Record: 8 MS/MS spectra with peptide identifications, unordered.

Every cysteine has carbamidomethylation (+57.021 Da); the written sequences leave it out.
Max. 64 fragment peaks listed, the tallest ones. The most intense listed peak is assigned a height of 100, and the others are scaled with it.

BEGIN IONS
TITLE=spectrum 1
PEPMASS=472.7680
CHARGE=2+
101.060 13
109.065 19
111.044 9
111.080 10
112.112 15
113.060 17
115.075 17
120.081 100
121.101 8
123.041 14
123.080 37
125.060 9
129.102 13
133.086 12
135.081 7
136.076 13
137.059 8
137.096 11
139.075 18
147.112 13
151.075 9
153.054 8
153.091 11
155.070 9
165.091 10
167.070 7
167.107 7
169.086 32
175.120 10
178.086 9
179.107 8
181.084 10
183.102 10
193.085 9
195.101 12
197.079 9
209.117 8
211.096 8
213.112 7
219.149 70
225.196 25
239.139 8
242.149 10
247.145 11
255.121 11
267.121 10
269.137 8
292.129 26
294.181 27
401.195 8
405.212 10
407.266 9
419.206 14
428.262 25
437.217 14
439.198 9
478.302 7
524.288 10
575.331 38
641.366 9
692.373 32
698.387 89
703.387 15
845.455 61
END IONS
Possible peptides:
1. VFGYALFK 0.90
Modified residues: none
Precursor mass error: +5.0 ppm
What each peak is: 120.081 (immonium F), 129.102 (y1-H2O), 136.076 (immonium Y), 147.112 (y1), 219.149 (a2), 247.145 (b2), 292.129 (internal GYA), 294.181 (y2), 405.212 (internal GYAL), 407.266 (y3), 439.198 (internal FGYA), 478.302 (y4), 641.366 (y5), 698.387 (y6), 845.455 (y7)

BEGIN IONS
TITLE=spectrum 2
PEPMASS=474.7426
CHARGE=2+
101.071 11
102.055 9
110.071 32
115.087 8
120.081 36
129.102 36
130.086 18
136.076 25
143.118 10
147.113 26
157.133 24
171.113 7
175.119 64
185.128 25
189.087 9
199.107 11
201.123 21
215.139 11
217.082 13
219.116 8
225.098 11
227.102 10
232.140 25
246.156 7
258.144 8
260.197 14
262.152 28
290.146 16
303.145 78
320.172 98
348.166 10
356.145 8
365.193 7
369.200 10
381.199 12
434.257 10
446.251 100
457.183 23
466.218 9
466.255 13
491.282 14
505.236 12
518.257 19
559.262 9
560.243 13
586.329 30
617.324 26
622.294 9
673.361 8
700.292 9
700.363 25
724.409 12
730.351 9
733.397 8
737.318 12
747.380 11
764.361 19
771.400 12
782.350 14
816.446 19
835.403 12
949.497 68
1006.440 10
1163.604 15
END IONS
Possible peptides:
1. LAM[+15.9949]VIDDR 0.99
Modified residues: oxidation on M3
Precursor mass error: -4.2 ppm
What each peak is: 157.133 (a2), 175.119 (y1), 185.128 (b2), 290.146 (y2), 518.257 (y4), 617.324 (y5), 700.363 (y6-CH4SO), 764.361 (y6), 771.400 (y7-CH4SO), 835.403 (y7)

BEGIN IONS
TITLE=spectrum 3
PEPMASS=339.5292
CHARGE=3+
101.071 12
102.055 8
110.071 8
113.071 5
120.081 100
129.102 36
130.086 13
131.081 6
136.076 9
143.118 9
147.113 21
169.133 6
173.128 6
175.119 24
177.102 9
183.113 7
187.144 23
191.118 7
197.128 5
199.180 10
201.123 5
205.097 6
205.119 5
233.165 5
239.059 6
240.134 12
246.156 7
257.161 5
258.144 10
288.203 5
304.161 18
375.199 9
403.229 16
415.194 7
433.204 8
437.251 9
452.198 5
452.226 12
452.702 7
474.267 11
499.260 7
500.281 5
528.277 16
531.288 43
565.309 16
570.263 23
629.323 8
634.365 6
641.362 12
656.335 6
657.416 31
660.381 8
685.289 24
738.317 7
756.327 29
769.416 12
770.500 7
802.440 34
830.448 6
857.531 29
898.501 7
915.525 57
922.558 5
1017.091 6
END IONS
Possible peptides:
1. TLREEIQK 0.99
Modified residues: none
Precursor mass error: -0.4 ppm
What each peak is: 101.071 (immonium Q), 102.055 (immonium E), 129.102 (y1-H2O), 130.086 (y1-NH3), 147.113 (y1), 187.144 (a2), 197.128 (b2-H2O), 257.161 (y2-H2O), 258.144 (y2-NH3), 415.194 (internal REE), 500.281 (b4), 528.277 (internal LREE), 629.323 (b5), 802.440 (y6), 898.501 (y7-NH3), 915.525 (y7)

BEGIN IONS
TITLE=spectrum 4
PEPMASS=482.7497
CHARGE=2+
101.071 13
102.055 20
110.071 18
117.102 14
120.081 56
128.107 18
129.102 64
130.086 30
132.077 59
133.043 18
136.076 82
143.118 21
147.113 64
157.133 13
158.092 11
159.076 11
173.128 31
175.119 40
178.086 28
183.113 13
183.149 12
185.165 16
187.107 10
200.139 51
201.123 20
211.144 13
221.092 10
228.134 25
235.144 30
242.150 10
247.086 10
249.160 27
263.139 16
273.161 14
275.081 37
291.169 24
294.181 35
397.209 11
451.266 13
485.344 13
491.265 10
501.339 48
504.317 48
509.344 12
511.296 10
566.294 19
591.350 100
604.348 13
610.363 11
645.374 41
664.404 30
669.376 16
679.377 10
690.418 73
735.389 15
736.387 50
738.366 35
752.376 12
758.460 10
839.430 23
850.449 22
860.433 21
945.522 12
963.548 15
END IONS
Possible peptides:
1. NCVSPIFK 0.99
Modified residues: only the fixed ones
Precursor mass error: +0.1 ppm
What each peak is: 120.081 (immonium F), 129.102 (y1-H2O), 130.086 (y1-NH3), 133.043 (immonium C(cam)), 147.113 (y1), 247.086 (a2), 275.081 (b2), 294.181 (y2), 504.317 (y4), 591.350 (y5), 690.418 (y6), 850.449 (y7)

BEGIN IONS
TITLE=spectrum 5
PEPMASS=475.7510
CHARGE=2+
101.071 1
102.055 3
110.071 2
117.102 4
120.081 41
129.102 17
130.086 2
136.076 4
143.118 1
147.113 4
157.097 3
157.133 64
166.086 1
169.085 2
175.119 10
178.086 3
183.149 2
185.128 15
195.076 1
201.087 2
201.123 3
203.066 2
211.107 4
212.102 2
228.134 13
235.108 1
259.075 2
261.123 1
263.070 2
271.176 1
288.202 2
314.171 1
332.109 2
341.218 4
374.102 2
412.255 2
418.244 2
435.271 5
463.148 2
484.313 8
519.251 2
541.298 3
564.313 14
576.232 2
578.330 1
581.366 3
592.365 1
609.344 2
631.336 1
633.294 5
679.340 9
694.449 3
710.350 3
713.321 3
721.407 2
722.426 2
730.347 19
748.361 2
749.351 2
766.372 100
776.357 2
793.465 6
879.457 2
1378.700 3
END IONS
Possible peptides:
1. AISDEFLR 0.99
Modified residues: none
Precursor mass error: +0.6 ppm
What each peak is: 102.055 (immonium E), 120.081 (immonium F), 157.133 (a2), 175.119 (y1), 185.128 (b2), 201.123 (internal IS), 203.066 (internal SD), 271.176 (y2-NH3), 288.202 (y2), 332.109 (internal SDE), 418.244 (y3-NH3), 435.271 (y3), 564.313 (y4), 679.340 (y5), 748.361 (y6-H2O), 749.351 (y6-NH3), 766.372 (y6), 879.457 (y7)

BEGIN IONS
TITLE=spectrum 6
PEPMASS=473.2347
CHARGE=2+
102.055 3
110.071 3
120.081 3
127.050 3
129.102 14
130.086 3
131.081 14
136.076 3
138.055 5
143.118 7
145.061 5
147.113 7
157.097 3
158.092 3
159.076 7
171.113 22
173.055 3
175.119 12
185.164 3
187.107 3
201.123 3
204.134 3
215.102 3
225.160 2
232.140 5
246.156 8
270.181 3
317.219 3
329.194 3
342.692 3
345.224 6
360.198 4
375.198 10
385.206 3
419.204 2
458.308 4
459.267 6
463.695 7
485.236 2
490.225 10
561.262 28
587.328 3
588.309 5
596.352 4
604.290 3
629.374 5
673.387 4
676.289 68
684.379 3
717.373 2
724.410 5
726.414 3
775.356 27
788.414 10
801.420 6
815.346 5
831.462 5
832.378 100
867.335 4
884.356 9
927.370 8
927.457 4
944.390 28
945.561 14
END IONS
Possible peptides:
1. IGVDADEAR 0.99
Modified residues: none
Precursor mass error: -1.6 ppm
What each peak is: 102.055 (immonium E), 129.102 (internal GV-CO), 143.118 (a2), 157.097 (internal GV), 158.092 (y1-NH3), 171.113 (b2), 175.119 (y1), 187.107 (internal VD-CO), 215.102 (internal VD), 246.156 (y2), 270.181 (b3), 375.198 (y3), 385.206 (b4), 490.225 (y4), 561.262 (y5), 676.289 (y6), 775.356 (y7), 815.346 (y8-NH3), 832.378 (y8)

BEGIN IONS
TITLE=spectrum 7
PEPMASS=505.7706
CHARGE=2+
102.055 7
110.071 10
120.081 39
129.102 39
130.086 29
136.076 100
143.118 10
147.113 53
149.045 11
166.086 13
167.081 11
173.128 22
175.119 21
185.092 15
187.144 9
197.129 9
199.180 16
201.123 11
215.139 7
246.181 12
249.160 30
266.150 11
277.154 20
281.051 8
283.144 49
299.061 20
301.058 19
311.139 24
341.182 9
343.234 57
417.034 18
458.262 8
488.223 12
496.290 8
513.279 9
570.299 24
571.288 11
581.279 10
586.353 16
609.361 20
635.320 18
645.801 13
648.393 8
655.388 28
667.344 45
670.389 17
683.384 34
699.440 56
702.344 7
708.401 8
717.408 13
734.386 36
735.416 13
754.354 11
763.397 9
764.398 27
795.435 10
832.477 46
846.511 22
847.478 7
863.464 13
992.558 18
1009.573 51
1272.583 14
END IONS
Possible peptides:
1. YLVM[+15.9949]EAIR 0.99
Modified residues: oxidation on M4
Precursor mass error: -0.0 ppm
What each peak is: 102.055 (immonium E), 136.076 (immonium Y), 175.119 (y1), 249.160 (a2), 277.154 (b2), 635.320 (y5), 670.389 (y6-CH4SO), 734.386 (y6), 847.478 (y7)

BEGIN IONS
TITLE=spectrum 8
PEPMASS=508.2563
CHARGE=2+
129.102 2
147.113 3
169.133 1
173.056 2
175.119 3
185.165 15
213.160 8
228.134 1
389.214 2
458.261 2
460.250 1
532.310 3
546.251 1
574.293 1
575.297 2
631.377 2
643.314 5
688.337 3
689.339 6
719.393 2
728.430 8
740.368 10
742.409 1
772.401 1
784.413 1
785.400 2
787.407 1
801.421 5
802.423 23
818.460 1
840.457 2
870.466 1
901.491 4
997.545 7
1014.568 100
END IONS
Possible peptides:
1. GDDPVASVQK 0.90
Modified residues: none
Precursor mass error: -0.1 ppm
What each peak is: 129.102 (y1-H2O), 147.113 (y1), 173.056 (b2), 532.310 (y5), 631.377 (y6), 728.430 (y7)

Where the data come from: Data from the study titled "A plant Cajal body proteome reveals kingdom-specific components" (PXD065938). Sample origin: Nicotiana benthamiana. Proteins were subjected to digestion with trypsin. Multiply charged fragments may be listed at their singly charged m/z, since the data were charge-deconvoluted.